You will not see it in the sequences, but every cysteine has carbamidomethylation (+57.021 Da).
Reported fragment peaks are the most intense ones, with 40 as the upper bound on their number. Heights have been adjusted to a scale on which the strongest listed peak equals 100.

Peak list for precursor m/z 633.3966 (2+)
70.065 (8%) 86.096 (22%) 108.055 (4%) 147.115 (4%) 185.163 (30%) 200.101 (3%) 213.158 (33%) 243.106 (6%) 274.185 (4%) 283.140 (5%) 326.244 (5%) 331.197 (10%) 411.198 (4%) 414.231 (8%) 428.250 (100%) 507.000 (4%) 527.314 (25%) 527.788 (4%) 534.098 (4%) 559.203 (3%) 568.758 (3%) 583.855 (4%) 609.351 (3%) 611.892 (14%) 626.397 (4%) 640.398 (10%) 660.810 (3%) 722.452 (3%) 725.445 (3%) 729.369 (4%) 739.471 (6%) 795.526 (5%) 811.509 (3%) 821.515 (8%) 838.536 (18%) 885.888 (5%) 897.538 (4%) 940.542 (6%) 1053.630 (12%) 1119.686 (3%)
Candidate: VLIEK[+43.0058]IVPPSK
Est. probability: 85%
Close rivals: something unlisted [15%]
Modified residues: carbamylation on K5
Molecular formula: C59H104N14O16
Matched intensity: 80%
Backbone bonds with an ion: 9 of 10
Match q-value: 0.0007
Source protein: Protein groES (L484_010016, W9QG08)
Location: 13-23
Observed mass: 1264.779 Da
Order not shown by the fragments: P9-S10
Matched peaks:
70.065	imm P
86.096	imm L/I
147.115	y_1
185.163	a_2
213.158	b_2
326.244	b_3
331.197	y_3
414.231	int(IEK[+43.0058])
428.250	y_4
527.314	y_5
583.855	y_10 2+
609.351	b_5-NH3
626.397	b_5
640.398	y_6
722.452	b_6-NH3
739.471	b_6
811.509	y_7
821.515	b_7-NH3
838.536	b_7
940.542	y_8
1053.630	y_9
1119.686	b_10

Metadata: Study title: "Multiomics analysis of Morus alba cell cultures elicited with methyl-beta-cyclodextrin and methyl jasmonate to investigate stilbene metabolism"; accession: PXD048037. The analysed material came from Morus alba. Recorded for this sample: material: suspension culture cells; extract: total protein, phenol extraction, tryptic digest. The proteins underwent trypsin digestion. Mass spectrometer 6550 iFunnel Q-TOF LC/MS, fragmentation CID.